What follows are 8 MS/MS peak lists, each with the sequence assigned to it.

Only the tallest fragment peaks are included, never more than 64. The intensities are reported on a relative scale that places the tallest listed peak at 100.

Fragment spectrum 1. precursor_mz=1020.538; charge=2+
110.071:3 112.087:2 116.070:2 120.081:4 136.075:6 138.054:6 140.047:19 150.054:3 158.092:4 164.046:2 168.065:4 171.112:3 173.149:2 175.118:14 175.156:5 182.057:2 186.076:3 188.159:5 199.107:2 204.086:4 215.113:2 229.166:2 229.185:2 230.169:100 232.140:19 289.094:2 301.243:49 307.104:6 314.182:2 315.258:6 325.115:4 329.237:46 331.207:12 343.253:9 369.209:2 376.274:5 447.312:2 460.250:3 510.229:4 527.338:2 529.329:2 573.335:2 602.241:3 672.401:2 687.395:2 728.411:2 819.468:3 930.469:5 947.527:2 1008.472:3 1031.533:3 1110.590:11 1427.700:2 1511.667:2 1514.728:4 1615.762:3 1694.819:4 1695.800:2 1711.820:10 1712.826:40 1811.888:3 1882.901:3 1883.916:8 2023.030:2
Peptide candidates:
1) (+229.16)-VPTSNSDYQFVIEGVR (prob. 0.95)
Species: Nematostella vectensis | Residues whose order the peaks leave open: P2-T3, S4-N5, S6-D7, G14-V15
Peak labels:
tag ion 230.169
a1 301.243
b1 329.237
y1 175.118
y3 331.207
y9 1110.590
y15 1711.820
imm. Y 136.075
b7 930.469
imm. F 120.081
y1-NH3 158.092
y7 819.468
y4 460.250
internal PTSNSD 602.241
y5 573.335
y6 672.401
imm. R-NH3 112.087
y8 947.527
y3-NH3 314.182
b3 527.338
b5 728.411

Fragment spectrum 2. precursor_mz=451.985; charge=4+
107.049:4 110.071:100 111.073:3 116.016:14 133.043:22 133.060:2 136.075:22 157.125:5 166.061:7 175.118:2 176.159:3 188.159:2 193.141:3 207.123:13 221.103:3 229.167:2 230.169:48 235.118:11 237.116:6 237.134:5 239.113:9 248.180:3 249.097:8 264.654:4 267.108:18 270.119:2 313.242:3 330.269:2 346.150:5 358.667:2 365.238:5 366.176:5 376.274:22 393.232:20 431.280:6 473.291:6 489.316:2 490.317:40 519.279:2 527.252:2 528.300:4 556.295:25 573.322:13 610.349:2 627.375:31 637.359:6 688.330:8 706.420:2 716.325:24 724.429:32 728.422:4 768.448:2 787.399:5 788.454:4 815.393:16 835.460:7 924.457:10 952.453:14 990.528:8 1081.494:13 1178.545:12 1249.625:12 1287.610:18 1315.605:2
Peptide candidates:
1) (+229.16)-YYC(+57.02)VHEPHNK(+229.16) (prob. 0.99)
Species: Nematostella vectensis | Residues whose order the peaks leave open: none
Peak labels:
imm. H 110.071
tag ion 230.169
y2 490.317
y4 724.429
y3 627.375
b2 556.295
b3 716.325
imm. Y 136.075
imm. C(cam) 133.043
y1 376.274
b1 393.232
internal HE 267.108
a8 1287.610
b4 815.393
b5 952.453
b6 1081.494
internal PH-CO 207.123
b7 1178.545
y8 1249.625
internal PH 235.118
a5 924.457
internal HE-CO 239.113
y6 990.528
a3 688.330
internal HE-H2O 249.097
y5-H2O 835.460
y2-NH3 473.291
internal VH 237.134
a4 787.399
internal VHE 366.176
a1 365.238
a2 528.300
imm. H isotope 111.073
b8 1315.605
y4-H2O 706.420
y3-NH3 610.349

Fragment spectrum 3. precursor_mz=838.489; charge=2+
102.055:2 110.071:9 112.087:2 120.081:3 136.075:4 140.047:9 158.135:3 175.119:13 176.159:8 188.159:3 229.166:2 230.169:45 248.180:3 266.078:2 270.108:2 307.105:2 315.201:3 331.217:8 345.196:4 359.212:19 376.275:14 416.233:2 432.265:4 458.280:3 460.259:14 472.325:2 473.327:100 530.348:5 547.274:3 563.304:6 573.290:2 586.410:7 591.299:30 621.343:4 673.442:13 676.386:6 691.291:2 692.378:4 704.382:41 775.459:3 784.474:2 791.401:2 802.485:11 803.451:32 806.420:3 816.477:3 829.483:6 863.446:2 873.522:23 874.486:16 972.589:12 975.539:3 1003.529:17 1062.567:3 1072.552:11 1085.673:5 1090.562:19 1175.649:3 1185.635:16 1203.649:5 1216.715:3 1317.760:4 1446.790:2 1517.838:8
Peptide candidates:
1) (+229.16)-ETMLVAESLPK(+229.16) (prob. 0.99)
Species: Nematostella vectensis | Residues whose order the peaks leave open: none
Peak labels:
y2 473.327
tag ion 230.169
b4 704.382
b5 803.451
b3 591.299
y6 873.522
b8 1090.562
b1 359.212
b7 1003.529
b6 874.486
b9-H2O 1185.635
b2 460.259
y1 376.275
y4 673.442
y7 972.589
b8-H2O 1072.552
y5 802.485
a1 331.217
y3 586.410
a4 676.386
a3 563.304
p-H2O²⁺ 829.483
y8 1085.673
b9 1203.649
y10 1317.760
a2 432.265
y9 1216.715
a7 975.539
a5 775.459
a8 1062.567
a9 1175.649
b3-H2O 573.290
imm. E 102.055
y5-H2O 784.474

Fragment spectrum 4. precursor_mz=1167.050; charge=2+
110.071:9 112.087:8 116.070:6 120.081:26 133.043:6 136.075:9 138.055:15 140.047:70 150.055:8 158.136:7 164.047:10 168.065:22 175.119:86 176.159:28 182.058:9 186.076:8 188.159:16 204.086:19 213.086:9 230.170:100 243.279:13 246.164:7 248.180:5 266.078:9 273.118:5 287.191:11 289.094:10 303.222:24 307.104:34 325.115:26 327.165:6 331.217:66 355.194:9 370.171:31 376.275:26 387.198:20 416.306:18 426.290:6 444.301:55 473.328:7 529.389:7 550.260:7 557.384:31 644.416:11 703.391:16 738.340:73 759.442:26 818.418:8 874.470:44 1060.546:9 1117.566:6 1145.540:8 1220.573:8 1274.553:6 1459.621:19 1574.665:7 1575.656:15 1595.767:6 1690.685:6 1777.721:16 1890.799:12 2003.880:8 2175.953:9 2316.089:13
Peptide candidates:
1) (+229.16)-TILSDDWC(+57.02)FLDTSYPDR (prob. 0.99)
Species: Nematostella vectensis | Residues whose order the peaks leave open: F9-D11, T12-S13, P15-D16
Peak labels:
tag ion 230.170
y1 175.119
y6 738.340
b1 331.217
b2 444.301
b6 874.470
b3 557.384
y3-NH3 370.171
b5 759.442
imm. F 120.081
a1 303.222
y3 387.198
y11 1459.621
a2 416.306
b4 644.416
imm. Y 136.075
b7 1060.546
internal PD 213.086
b8 1220.573
imm. R-NH3 112.087
y4 550.260
a3 529.389
y12 1574.665
b2-H2O 426.290
b11 1595.767
imm. C(cam) 133.043
y2-NH3 273.118

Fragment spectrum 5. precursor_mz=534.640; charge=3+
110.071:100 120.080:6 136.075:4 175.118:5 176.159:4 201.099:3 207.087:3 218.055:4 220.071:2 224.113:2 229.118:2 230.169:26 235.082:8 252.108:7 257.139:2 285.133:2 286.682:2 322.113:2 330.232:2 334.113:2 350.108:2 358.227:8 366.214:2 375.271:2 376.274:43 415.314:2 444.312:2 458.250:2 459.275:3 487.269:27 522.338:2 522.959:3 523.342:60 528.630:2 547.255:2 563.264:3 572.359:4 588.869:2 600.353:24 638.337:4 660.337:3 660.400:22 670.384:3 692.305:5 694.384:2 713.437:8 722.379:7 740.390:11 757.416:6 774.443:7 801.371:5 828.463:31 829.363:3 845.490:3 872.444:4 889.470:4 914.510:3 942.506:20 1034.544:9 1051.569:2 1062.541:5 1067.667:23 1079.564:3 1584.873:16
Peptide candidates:
1) (+229.16)-QEIIDNHFK(+229.16) (prob. 0.99)
Species: Nematostella vectensis | Residues whose order the peaks leave open: none
Peak labels:
imm. H 110.071
y2 523.342
y1 376.274
b5 828.463
b2 487.269
tag ion 230.169
b3 600.353
y3 660.400
b6 942.506
b4 713.437
b1 358.227
y4 774.443
internal NH 252.108
y4-NH3 757.416
imm. F 120.080
b7-NH3 1062.541
y5-NH3 872.444
a3 572.359
y5 889.470
a2 459.275
a6 914.510
b7 1079.564
internal NH-CO 224.113
a1 330.232
a7 1051.569
p-H2O³⁺ 528.630
internal ID 229.118
internal HF 285.133
internal HF-CO 257.139

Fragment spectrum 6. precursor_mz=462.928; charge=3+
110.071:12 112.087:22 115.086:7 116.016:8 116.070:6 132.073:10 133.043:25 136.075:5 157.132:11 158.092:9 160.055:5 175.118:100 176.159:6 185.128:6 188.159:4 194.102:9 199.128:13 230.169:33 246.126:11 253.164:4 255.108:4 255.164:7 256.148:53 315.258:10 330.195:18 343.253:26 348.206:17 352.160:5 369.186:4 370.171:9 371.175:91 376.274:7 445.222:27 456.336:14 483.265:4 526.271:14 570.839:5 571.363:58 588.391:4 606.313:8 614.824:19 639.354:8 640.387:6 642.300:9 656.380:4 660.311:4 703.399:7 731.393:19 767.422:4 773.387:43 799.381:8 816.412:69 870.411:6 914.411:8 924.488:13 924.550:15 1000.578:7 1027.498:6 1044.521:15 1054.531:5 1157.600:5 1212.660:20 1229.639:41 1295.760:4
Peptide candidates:
1) (+229.16)-IIDC(+57.02)IRPDR (prob. 0.99)
Species: Nematostella vectensis | Residues whose order the peaks leave open: I5-R6, P7-D8
Peak labels:
y1 175.118
y6 816.412
b3 571.363
tag ion 230.169
b1 343.253
imm. C(cam) 133.043
imm. R-NH3 112.087
b8 1212.660
b4 731.393
y8 1044.521
y4-NH3 526.271
b2 456.336
a1 315.258
y3-NH3 370.171
y1-NH3 158.092
y3²⁺ 194.102
y6-NH3 799.381
y5-NH3 639.354
y7-NH3 914.411
a4 703.399
b6 1000.578
y8-NH3 1027.498
y3-H2O 369.186
y5 656.380

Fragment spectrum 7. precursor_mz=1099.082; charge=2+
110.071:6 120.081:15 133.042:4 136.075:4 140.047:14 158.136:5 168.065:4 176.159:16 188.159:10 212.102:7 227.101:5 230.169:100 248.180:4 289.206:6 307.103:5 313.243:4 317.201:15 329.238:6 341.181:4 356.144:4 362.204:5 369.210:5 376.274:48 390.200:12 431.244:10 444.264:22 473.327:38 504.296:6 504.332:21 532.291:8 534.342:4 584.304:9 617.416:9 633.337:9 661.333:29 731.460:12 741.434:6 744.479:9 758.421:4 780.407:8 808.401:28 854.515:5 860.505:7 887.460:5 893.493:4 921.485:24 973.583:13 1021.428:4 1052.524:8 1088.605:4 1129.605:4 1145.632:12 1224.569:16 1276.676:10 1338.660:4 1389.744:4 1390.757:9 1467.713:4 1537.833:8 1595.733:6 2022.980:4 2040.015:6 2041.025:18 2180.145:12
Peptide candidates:
1) (+229.16)-SNTEFLMGDIENLQK(+229.16) (prob. 0.99)
Species: Nematostella vectensis | Residues whose order the peaks leave open: none
Peak labels:
tag ion 230.169
y1 376.274
b4 661.333
b5 808.401
b6 921.485
y2 504.332
b9 1224.569
imm. F 120.081
b1 317.201
y6 973.583
internal EFL 390.200
y4 731.460
y8 1145.632
b2 431.244
y9 1276.676
y3 617.416
a4 633.337
b3 532.291
b7 1052.524
a5 780.407
y5 860.505
a3 504.296
a1 289.206
a6 893.493
y7 1088.605
y10 1389.744

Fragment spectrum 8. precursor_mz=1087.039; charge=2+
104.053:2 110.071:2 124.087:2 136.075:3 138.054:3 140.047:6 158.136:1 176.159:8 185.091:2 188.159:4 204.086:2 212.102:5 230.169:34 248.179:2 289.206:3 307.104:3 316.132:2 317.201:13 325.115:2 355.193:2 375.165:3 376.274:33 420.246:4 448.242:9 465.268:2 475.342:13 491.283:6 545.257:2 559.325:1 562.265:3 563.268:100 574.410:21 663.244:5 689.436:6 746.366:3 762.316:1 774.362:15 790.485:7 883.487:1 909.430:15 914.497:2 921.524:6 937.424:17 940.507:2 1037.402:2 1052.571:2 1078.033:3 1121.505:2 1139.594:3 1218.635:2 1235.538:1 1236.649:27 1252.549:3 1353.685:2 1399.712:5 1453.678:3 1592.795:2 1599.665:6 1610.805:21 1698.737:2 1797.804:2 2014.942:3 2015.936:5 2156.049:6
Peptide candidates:
1) (+229.16)-SMDPNYPSMMTDVVK(+229.16) (prob. 0.99)
Residues whose order the peaks leave open: P4-N5
Peak labels:
b3 563.268
tag ion 230.169
y1 376.274
y9 1236.649
y12 1610.805
y3 574.410
b6 937.424
b5 774.362
a6 909.430
b1 317.201
y2 475.342
b2 448.242
y5 790.485
y6 921.524
y4 689.436
b12 1599.665
y10 1399.712
internal PN 212.102
internal PSMMTD 663.244
a2 420.246
b9 1252.549
a5 746.366
imm. Y 136.075
a1 289.206
p-H2O²⁺ 1078.033
y8 1139.594
internal PNY 375.165
y7 1052.571
internal PSM 316.132
b14 1797.804
y12-H2O 1592.795
b8 1121.505
b3-H2O 545.257
b13 1698.737
y9-H2O 1218.635
internal PS 185.091
imm. M 104.053

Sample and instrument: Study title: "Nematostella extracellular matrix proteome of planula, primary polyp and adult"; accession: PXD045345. The material is from Nematostella vectensis. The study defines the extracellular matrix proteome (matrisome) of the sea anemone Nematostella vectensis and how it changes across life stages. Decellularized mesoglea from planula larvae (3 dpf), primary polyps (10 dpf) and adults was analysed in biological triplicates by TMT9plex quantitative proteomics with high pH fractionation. enzyme=trypsin. The mass spectrometer was Q Exactive.